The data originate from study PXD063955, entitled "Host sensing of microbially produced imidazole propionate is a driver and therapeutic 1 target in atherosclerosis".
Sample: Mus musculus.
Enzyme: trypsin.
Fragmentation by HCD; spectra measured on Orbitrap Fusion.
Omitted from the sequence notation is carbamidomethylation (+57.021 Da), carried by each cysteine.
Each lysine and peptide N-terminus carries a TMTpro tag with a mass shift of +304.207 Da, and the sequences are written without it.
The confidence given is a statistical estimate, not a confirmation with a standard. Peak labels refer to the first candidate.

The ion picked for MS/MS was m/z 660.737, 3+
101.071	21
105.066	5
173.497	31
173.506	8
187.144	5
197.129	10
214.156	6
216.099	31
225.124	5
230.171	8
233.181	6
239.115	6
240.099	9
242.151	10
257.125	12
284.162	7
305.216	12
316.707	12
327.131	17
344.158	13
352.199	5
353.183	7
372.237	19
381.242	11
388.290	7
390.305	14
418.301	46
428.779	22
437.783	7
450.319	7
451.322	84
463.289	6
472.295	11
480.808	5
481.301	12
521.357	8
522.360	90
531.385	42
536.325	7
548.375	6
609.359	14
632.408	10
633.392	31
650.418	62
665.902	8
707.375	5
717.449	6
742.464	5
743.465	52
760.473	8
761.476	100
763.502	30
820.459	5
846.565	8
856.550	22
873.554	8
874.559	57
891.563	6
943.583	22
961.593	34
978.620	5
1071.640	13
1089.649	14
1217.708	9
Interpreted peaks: b4 761.476 | y2 522.360 | y1 451.322 | y3 650.418 | b5 874.559 | b4-H2O 743.465 | b1 418.301 | b2 531.385 | b6 961.593 | y3-NH3 633.392 | SQ internal 216.099 | y4 763.502 | b5-H2O 856.550 | b6-H2O 943.583 | imm(Q) 101.071 | b7 1089.649 | a1 390.305 | SQQ internal 344.158 | b7-H2O 1071.640 | cleaved tag 305.216 | QQ internal 257.125 | QL internal 242.151 | y3-H2O 632.408 | b8 1217.708 | a5 846.565 | y5 891.563 | QL-CO internal 214.156
Top hit: IIETLSQQLQAK
Estimated confidence: near certain
Chemical formula: C76[13C]14H156N18[15N]4O26 | Theoretical neutral mass: 1979.1912 Da | Matched intensity: 72% | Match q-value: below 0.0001 | Source protein: Prefoldin subunit 2 (Pfdn2, O70591) | Species: Mus musculus | Neutral mass: 1979.189 Da